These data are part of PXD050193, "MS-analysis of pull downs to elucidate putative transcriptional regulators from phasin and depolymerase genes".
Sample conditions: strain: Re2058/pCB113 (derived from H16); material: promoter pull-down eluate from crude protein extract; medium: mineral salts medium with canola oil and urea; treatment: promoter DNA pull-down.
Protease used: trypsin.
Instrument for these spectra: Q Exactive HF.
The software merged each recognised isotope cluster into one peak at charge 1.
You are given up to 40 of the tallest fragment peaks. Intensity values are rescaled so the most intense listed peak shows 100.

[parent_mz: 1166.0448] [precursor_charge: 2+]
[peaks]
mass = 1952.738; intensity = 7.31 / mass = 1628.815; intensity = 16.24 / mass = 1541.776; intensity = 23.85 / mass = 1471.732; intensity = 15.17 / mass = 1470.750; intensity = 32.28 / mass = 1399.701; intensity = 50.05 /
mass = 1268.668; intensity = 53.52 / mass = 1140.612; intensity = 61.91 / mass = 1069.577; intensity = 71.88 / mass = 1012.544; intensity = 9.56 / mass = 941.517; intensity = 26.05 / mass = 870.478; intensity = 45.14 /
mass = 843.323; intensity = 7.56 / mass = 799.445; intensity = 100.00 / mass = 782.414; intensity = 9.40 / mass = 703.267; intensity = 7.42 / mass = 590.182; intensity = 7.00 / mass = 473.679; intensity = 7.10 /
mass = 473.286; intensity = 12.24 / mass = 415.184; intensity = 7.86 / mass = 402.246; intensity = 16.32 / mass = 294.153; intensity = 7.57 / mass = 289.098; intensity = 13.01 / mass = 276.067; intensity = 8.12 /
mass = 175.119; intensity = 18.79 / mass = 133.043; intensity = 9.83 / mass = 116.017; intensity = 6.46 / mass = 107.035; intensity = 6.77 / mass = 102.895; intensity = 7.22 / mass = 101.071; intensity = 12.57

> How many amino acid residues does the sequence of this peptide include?
Length: 24 residues.

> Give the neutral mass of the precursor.
The value is 2330.075 Da, the product of (m/z − 1.00728) and 2.

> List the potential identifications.
* LADDC[Carbamidomethyl]QSAAMQAGAAAPTQAGGLR (very strong, 99%)

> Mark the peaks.
  101.07 imm. Q
  133.04 imm. C(cam)
  175.12 y1
  276.07 int DC[Carbamidomethyl]
  289.10 int C[Carbamidomethyl]Q
  402.25 y4
  415.18 b4
  473.29 y5
  703.27 b6
  782.41 y8-NH3
  799.45 y8
  843.32 b8-H2O
  870.48 y9
  941.52 y10
  1012.54 y11
  1069.58 y12
  1140.61 y13
  1268.67 y14
  1399.70 y15
  1470.75 y16
  1541.78 y17
  1628.82 y18